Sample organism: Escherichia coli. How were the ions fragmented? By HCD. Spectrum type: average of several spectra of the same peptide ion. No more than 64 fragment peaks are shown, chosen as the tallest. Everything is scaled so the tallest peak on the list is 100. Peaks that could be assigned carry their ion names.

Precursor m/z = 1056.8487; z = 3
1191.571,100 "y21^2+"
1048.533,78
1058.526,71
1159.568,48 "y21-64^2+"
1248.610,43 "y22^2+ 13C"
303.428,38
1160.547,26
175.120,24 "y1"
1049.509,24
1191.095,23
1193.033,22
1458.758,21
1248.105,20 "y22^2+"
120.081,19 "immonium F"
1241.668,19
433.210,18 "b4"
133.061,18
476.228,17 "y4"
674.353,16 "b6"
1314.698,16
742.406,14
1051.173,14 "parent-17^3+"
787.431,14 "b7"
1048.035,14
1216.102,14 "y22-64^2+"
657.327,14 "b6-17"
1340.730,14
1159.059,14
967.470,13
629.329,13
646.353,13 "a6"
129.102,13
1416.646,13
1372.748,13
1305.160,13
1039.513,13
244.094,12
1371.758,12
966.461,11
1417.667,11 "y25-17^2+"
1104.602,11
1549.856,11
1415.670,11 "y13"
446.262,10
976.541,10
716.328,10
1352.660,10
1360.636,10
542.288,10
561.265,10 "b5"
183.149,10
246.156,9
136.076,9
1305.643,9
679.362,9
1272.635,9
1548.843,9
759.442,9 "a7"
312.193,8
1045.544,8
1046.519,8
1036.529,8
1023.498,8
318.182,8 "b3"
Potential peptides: {"FGLDQLLPEN(+0.98)VEFIHGPGC(+57.02)PVC(+57.02)VLPM(+15.99)GR": "high"}
Modifications: deamidation on N10, carbamidomethylation on C19, carbamidomethylation on C22 and oxidation on M26
Molecular formula: C141H218N36O41S3
Explained intensity: 37%
Bond coverage: 8 of 27
Source protein: Hydrogenase maturation factor HypD (hypD, P24192)
Taxon: Escherichia coli
Residues the ladder does not order: F1-L3, P8-H15, G16-L24, P25-G27